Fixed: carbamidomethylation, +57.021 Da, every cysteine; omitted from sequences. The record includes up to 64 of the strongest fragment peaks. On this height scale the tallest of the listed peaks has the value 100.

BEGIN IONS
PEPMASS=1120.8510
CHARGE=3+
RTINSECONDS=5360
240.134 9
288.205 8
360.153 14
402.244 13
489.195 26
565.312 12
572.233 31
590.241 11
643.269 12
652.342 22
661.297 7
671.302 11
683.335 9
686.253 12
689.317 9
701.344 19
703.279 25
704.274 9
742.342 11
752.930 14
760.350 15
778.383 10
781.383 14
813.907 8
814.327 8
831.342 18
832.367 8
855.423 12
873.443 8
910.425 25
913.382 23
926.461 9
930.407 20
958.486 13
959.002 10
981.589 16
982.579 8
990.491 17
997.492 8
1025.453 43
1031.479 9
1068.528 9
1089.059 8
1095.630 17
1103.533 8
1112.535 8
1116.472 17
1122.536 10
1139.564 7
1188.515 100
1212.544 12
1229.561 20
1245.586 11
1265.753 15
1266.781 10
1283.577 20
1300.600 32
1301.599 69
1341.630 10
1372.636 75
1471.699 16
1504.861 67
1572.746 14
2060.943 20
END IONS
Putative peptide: M[+15.9949]NNNNVQVGEIAPDFETVAIYDEESYNIR
Confidence: 99%
Modified residues: oxidation on M1
Chemical formula: C144H218N38O53S
Monoisotopic mass: 3359.5252 Da
Intensity explained: 59%
Bond coverage: 18 of 28
Protein match: Putative peroxiredoxin ycf42 (ycf42, D1J761)
Organism: Ectocarpus siliculosus
Order not shown by the fragments: M1-V6, G9-E10, P13-E16, I28-R29
Peak assignments: 288.205 is y2 +IR, 402.244 is y3 +N, 565.312 is y4 +Y, 652.342 is y5 +S, 781.383 is y6 +E, 910.425 is y7 +E, 1025.453 is y8 +D, 1188.515 is y9 +Y, 1301.599 is y10 +I, 1372.636 is y11 +A, 1471.699 is y12 +V, 1572.746 is y13 +T, 2060.943 is y17, 703.279 is b6, 831.342 is b7 +Q, 930.407 is b8 +V, 1116.472 is b10 +GE, 1229.561 is b11 +I, 1300.600 is b12 +A, 686.253 is b6-NH3, 913.382 is b8-NH3, 1212.544 is b11-NH3, 1283.577 is b12-NH3, 360.153 is PDF internal, 489.195 is PDFE internal, 590.241 is PDFET internal, 689.317 is PDFETV internal

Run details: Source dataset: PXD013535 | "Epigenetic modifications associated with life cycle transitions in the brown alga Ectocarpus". Source species: Ectocarpus siliculosus. The sample: strain: Ec32; material: histones from isolated nuclei; extract: acid-extracted histones, SDS-PAGE gel band, protease digest. Digestion protease: trypsin. Instrument and fragmentation method: Q Exactive HF-X, HCD.